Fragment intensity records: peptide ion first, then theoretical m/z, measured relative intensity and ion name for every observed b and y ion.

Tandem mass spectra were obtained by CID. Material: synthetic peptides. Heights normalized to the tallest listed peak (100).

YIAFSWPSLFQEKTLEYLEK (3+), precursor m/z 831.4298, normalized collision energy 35
276.1554 (1) = y(2)+
277.1547 (5) = b(2)+
341.1763 (1) = y(5)++
348.1918 (4) = b(3)+
389.2395 (1) = y(3)+
448.2422 (1) = y(7)++
495.2602 (2) = b(4)+
512.2897 (1) = y(8)++
552.3028 (1) = y(4)+
582.2922 (1) = b(5)+
640.8403 (1) = y(10)++
681.3454 (1) = y(5)+
714.3745 (1) = y(11)++
768.3715 (3) = b(6)+
794.4294 (1) = y(6)+
799.4061 (1) = b(13)++
814.4325 (2) = y(13)++
865.4243 (1) = b(7)+
895.4771 (1) = y(7)+
906.4720 (1) = b(15)++
955.9985 (20) = y(15)++
970.9933 (1) = b(16)++
1023.5721 (1) = y(8)+
1065.5404 (1) = b(9)+
1109.0670 (100) = b(18)++
1152.6146 (1) = y(9)+
1165.1094 (1) = y(19)++
1173.5883 (1) = b(19)++
1212.6088 (1) = b(10)+
1280.6732 (1) = y(10)+
1340.6674 (1) = b(11)+
1427.7417 (1) = y(11)+
1469.7100 (1) = b(12)+
1540.8257 (1) = y(12)+
1597.8049 (1) = b(13)+
1627.8578 (1) = y(13)+
1724.9105 (1) = y(14)+
1940.9792 (1) = b(16)+

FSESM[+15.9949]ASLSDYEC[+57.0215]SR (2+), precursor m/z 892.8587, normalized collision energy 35
262.1510 (1) = y(2)+
364.1503 (2) = b(3)+
422.1816 (15) = y(3)+
451.1823 (3) = b(4)+
458.6769 (1) = y(7)++
515.2189 (1) = y(8)++
551.2242 (20) = y(4)+
558.7349 (1) = y(9)++
594.2535 (1) = y(10)++
598.2177 (5) = b(5)+
667.7712 (3) = y(11)++
669.2549 (7) = b(6)+
711.2872 (6) = y(12)++
714.2875 (24) = y(5)+
756.2869 (5) = b(7)+
775.8085 (4) = y(13)++
819.3245 (5) = y(14)++
829.3145 (33) = y(6)+
869.3710 (20) = b(8)+
916.3465 (100) = y(7)+
956.4030 (4) = b(9)+
1029.4305 (35) = y(8)+
1071.4299 (10) = b(10)+
1116.4626 (51) = y(9)+
1187.4998 (35) = y(10)+
1234.4933 (6) = b(11)+
1334.5352 (9) = y(11)+
1363.5359 (6) = b(12)+
1421.5671 (10) = y(12)+
1523.5665 (2) = b(13)+
1550.6097 (1) = y(13)+
1610.5985 (2) = b(14)+

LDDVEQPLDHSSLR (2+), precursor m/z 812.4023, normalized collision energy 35
229.1183 (1) = b(2)+
288.2030 (1) = y(2)+
344.1452 (12) = b(3)+
375.2350 (3) = y(3)+
414.2221 (1) = y(7)++
443.2137 (3) = b(4)+
462.2671 (7) = y(4)+
526.7778 (3) = y(9)++
572.2562 (8) = b(5)+
591.2991 (3) = y(10)++
599.3260 (22) = y(5)+
625.2884 (6) = b(11)++
640.8333 (14) = y(11)++
698.3468 (31) = y(12)++
700.3148 (10) = b(6)+
714.3529 (12) = y(6)+
725.3464 (1) = b(13)++
755.8602 (5) = y(13)++
797.3676 (1) = b(7)+
827.4370 (3) = y(7)+
910.4517 (3) = b(8)+
924.4897 (100) = y(8)+
1025.4786 (3) = b(9)+
1052.5483 (20) = y(9)+
1162.5375 (5) = b(10)+
1181.5909 (15) = y(10)+
1249.5696 (12) = b(11)+
1280.6593 (1) = y(11)+
1336.6016 (1) = b(12)+
1395.6863 (1) = y(12)+
1449.6857 (3) = b(13)+

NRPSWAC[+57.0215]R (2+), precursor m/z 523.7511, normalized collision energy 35
175.1190 (8) = y(1)+
228.1217 (1) = b(4)++
271.1513 (24) = b(2)+
335.1496 (2) = y(2)+
340.1527 (1) = y(5)++
356.6799 (2) = b(6)++
368.2041 (1) = b(3)+
388.6790 (11) = y(6)++
406.1867 (5) = y(3)+
436.6952 (1) = b(7)++
455.2361 (3) = b(4)+
466.7296 (3) = y(7)++
592.2661 (4) = y(4)+
641.3154 (8) = b(5)+
679.2980 (5) = y(5)+
712.3525 (17) = b(6)+
776.3508 (100) = y(6)+
872.3832 (13) = b(7)+

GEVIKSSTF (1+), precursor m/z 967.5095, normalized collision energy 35
286.1397 (17) = b(3)+
354.1660 (5) = y(3)+
399.2238 (46) = b(4)+
441.1980 (1) = y(4)+
527.3188 (18) = b(5)+
569.2930 (75) = y(5)+
614.3508 (75) = b(6)+
682.3770 (46) = y(6)+
701.3828 (45) = b(7)+
781.4454 (27) = y(7)+
802.4305 (100) = b(8)+

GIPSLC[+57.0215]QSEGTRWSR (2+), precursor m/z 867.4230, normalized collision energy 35
262.1510 (1) = y(2)+
268.1656 (1) = b(3)+
355.1976 (2) = b(4)+
446.2252 (1) = y(7)++
448.2303 (9) = y(3)+
468.2816 (2) = b(5)+
553.7705 (2) = y(9)++
604.3314 (4) = y(4)+
628.3123 (2) = b(6)+
633.7858 (5) = y(10)++
690.3279 (6) = y(11)++
705.3791 (4) = y(5)+
756.3709 (9) = b(7)+
762.4006 (37) = y(6)+
780.3672 (3) = b(14)++
782.3702 (100) = y(13)++
838.9123 (22) = y(14)++
843.4029 (16) = b(8)+
891.4431 (4) = y(7)+
972.4455 (6) = b(9)+
978.4752 (4) = y(8)+
1029.4669 (4) = b(10)+
1106.5337 (4) = y(9)+
1130.5146 (2) = b(11)+
1266.5645 (3) = y(10)+
1286.6157 (9) = b(12)+
1379.6484 (1) = y(11)+
1466.6805 (1) = y(12)+
1472.6951 (2) = b(13)+
1559.7271 (10) = b(14)+
1563.7333 (2) = y(13)+

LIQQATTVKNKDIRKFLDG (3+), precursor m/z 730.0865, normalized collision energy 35
227.1754 (3) = b(2)+
304.1503 (2) = y(3)+
355.2340 (8) = b(3)+
368.2110 (1) = y(6)++
451.2187 (3) = y(4)+
482.2665 (5) = y(8)++
483.2926 (4) = b(4)+
492.2979 (2) = b(9)++
546.3140 (3) = y(9)++
549.3193 (6) = b(10)++
554.3297 (9) = b(5)+
579.3137 (7) = y(5)+
603.3355 (8) = y(10)++
613.3668 (5) = b(11)++
655.3774 (65) = b(6)+
667.3830 (21) = y(11)++
670.8802 (11) = b(12)++
735.4148 (5) = y(6)+
756.4250 (3) = b(7)+
767.4410 (12) = y(13)++
805.4728 (5) = b(14)++
817.9648 (42) = y(14)++
848.4988 (17) = y(7)+
853.4834 (51) = y(15)++
855.4935 (7) = b(8)+
869.5203 (6) = b(15)++
917.5127 (65) = y(16)++
943.0545 (6) = b(16)++
963.5258 (15) = y(8)+
981.5420 (100) = y(17)++
983.5884 (2) = b(9)+
999.5966 (5) = b(17)++
1091.6207 (2) = y(9)+
1097.6313 (5) = b(10)+
1205.6637 (2) = y(10)+
1225.7263 (1) = b(11)+
1333.7587 (1) = y(11)+
1340.7533 (7) = b(12)+
1432.8270 (1) = y(12)+